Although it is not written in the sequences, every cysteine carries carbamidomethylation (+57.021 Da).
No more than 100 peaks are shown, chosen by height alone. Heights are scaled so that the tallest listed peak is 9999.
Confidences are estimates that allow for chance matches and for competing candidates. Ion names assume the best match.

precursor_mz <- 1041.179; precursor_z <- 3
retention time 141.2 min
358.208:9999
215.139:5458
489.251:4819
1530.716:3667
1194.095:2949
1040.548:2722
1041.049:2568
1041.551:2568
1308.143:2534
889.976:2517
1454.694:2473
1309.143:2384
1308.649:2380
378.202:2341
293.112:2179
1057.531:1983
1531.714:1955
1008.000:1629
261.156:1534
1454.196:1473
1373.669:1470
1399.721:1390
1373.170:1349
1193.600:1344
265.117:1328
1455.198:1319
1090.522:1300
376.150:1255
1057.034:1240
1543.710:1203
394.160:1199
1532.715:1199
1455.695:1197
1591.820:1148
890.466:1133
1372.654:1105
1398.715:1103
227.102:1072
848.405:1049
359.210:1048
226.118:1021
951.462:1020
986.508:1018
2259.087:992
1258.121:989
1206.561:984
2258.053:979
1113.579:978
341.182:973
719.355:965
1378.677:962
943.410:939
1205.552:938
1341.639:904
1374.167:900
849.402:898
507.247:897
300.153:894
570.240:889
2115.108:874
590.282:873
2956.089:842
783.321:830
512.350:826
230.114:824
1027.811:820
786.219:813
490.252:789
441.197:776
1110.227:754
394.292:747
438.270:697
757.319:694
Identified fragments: 215.139 b(2) | 227.102 internal PE | 230.114 internal TQ | 261.156 y(2) | 265.117 internal YE-CO | 293.112 internal YE | 341.182 y(3)-NH3 | 358.208 y(3) | 359.210 y(3) M+1 | 376.150 internal YET-H2O | 378.202 b(3) | 394.160 internal YET | 441.197 internal PEVD | 489.251 y(4) | 490.252 y(4) M+1 | 507.247 b(4) | 570.240 internal PEVDE | 590.282 b(5)-H2O | 719.355 y(6) | 848.405 y(7) | 849.402 y(7) M+1 | 1008.000 b(17)-NH3++ | 1057.034 y(18)++ | 1057.531 y(18)++ M+1 | 1090.522 y(9) | 1113.579 y(19)++ | 1193.600 y(20)++ | 1194.095 y(20)++ M+1 | 1205.552 y(10) | 1206.561 y(10) M+1 | 1308.143 y(22)++ | 1308.649 y(22)++ M+1 | 1309.143 y(22)++ M+2 | 1372.654 y(23)++ | 1454.196 y(24)++ | 1454.694 y(24)++ M+1 | 1455.198 y(24)++ M+2 | 1455.695 y(24)++ M+3 | 1530.716 y(13) | 1531.714 y(13) M+1 | 1532.715 y(13) M+2 | 1591.820 b(13)
Suggested sequence: TLYETQCLVLDRVPEVDEIEMVMPNK, 0.99
Modifications: only the fixed ones | Molecular formula: C135H221N33O45S3 | Intensity explained: 68% | Protein's organism: Sparus aurata | Residues whose order the peaks leave open: T1-L2, T5-Q6, V9-V13, P14-V16, E18-I19, M21-V22, N25-K26

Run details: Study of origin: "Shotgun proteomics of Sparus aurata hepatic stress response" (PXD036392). The biological source of the sample is Sparus aurata. enzyme=trypsin. Instrument = Q Exactive.